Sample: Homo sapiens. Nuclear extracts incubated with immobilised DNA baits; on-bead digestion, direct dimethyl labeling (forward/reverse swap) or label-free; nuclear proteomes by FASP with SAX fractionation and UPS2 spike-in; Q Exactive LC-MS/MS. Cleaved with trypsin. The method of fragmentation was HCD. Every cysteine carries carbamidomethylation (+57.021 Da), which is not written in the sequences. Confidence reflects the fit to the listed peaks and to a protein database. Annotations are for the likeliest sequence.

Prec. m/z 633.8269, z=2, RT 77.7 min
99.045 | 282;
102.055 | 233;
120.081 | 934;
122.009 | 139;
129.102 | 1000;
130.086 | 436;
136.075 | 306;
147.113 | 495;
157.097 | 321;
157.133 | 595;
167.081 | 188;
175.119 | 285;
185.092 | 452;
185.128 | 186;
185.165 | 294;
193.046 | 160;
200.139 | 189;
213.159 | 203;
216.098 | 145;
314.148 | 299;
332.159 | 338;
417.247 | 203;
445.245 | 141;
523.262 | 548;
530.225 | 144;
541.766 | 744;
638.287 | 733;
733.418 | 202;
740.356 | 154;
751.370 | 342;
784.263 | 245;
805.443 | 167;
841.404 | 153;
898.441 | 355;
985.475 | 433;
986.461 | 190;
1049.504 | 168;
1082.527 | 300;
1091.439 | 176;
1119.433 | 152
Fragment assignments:
mz,ion
175.12,y1
523.26,y4
638.29,y5
751.37,y6
898.44,y7
985.48,y8
1082.53,y9
541.77,y9²⁺
185.13,b2
157.13,a2
157.10,int. PS-CO
167.08,int. PS-H2O
185.09,int. PS
314.15,int. PSF-H2O
332.16,int. PSF
445.25,int. IPSF
120.08,imm. F
Interpretation: AIPSFLN[Deamidated]SFNR (98%)
Modified residues: deamidation on N7; Elemental formula: C58H87N15O17; Mass error: -0.9 ppm; Backbone bonds with an ion: 7 of 10; Protein match: Unhealthy ribosome biogenesis protein 2 homolog (URB2, Q14146); Taxon: Homo sapiens